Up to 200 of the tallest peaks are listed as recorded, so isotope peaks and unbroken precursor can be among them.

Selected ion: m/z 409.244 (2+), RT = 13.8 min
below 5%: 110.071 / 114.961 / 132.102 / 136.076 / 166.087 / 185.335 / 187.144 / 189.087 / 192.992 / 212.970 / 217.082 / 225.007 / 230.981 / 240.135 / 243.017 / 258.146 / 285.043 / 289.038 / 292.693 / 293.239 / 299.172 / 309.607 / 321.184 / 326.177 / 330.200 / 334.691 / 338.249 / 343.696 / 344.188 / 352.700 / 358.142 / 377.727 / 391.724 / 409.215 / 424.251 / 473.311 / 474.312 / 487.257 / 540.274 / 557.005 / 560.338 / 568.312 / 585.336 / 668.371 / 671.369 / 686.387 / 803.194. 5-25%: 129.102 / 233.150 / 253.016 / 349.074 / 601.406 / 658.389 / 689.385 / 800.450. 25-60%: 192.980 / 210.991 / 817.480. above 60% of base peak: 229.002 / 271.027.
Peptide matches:
  KEKAGATL 45%
  KEAKQTL 45%
Measured neutral mass: 816.473 Da
Explained peaks, taking the likeliest candidate: 132.102 y(1) | 233.150 y(2) | 560.338 y(6) | 689.385 y(7) | 258.146 b(2) | 585.336 b(6) | 686.387 b(7) | 343.696 b(7)^2+ | 671.369 y(7)-H2O | 240.135 b(2)-H2O | 568.312 b(6)-NH3 | 668.371 b(7)-H2O | 334.691 b(7)-H2O^2+ | 658.389 a(7) | 817.480 p

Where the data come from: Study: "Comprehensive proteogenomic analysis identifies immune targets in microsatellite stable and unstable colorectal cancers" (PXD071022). Species: Homo sapiens. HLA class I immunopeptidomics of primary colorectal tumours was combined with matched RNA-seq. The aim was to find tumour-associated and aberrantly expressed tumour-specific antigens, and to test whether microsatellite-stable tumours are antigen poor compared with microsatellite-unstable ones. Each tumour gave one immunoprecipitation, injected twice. Sample conditions: material: primary tumor tissue (large intestine); clinical group: colorectal adenocarcinoma; extract: HLA class I peptides (W6/32 immunoprecipitation). Proteolytic digestion was not part of the sample preparation. The data come from Orbitrap Ascend.